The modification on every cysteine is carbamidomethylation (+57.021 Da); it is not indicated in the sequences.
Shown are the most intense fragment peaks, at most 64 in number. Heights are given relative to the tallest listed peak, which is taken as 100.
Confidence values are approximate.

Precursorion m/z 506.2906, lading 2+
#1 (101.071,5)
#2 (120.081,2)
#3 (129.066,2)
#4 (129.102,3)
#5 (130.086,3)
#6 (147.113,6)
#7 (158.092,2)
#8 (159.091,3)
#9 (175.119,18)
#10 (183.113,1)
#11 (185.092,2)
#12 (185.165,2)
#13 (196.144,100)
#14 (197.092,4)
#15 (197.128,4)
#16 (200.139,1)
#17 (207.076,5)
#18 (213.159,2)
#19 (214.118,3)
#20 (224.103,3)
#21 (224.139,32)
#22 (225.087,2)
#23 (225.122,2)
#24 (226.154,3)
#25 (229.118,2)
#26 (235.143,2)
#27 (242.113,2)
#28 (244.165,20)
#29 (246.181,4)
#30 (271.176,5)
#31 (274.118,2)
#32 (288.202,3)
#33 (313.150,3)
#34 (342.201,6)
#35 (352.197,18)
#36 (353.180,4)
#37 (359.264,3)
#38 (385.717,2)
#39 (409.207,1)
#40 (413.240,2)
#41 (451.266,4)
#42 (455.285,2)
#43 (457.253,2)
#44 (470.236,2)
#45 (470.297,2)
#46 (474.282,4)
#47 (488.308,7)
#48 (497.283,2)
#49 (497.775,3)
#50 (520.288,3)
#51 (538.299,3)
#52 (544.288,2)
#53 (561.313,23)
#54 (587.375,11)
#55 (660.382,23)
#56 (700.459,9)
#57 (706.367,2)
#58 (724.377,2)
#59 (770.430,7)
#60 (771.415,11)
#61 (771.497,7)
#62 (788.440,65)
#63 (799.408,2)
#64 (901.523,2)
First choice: no confident match

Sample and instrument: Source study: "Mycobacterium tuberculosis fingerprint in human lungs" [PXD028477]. Species listed for the study: Homo sapiens and Mycobacterium tuberculosis H37Rv. The sample: material: exhaled breath condensate; extract: total protein, trypsin digest. Proteolysis was carried out with trypsin. What were the spectra measured on? Q Exactive HF-X.